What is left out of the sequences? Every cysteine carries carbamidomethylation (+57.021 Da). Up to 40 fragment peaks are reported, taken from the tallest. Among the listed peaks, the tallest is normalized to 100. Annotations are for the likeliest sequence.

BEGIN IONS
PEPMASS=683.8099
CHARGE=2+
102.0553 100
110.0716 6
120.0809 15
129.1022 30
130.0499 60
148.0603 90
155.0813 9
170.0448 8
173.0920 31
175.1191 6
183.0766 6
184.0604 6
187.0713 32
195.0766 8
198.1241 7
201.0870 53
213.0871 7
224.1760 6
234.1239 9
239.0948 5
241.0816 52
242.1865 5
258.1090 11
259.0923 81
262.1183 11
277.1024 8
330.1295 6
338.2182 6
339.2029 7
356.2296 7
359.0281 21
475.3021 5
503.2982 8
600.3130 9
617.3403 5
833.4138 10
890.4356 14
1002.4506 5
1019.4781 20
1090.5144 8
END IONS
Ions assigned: Imm-E = 102.0553, y1 = 148.0603, y2-H2O = 259.0923, y1-H2O = 130.0499, int. EA = 201.0870, int. EG = 187.0713, int. EA-CO = 173.0920, b9 = 1019.4781, Imm-F = 120.0809, b8 = 890.4356, int. NF = 262.1183, int. GEA = 258.1090, b7 = 833.4138, int. NF-CO = 234.1239, b5-NH3 = 600.3130, y2 = 277.1024, b10 = 1090.5144, b4 = 503.2982, b3 = 356.2296, b3-NH3 = 339.2029, y3-H2O = 330.1295, int. EA-H2O = 183.0766, b3-H2O = 338.2182, b2-H2O = 224.1760, b5 = 617.3403, b2 = 242.1865, b9-NH3 = 1002.4506, a4 = 475.3021
Ranked matches:
#1 KLNFNSEGEAEE	99%
Mods: none | Bonds covered: 9 of 11 | Protein match: Carbonic anhydrase 2 (Ca2, P27139) | Position in protein: 227-238 | Taxon: Rattus norvegicus | Specificity: one end was not made by the enzyme | Residues whose order the peaks leave open: K1-L2, S6-E7

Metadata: This one is from Rattus norvegicus. Experimental condition: method: nanoLC-MS/MS, data-dependent acquisition, label-free. Cleaved with trypsin.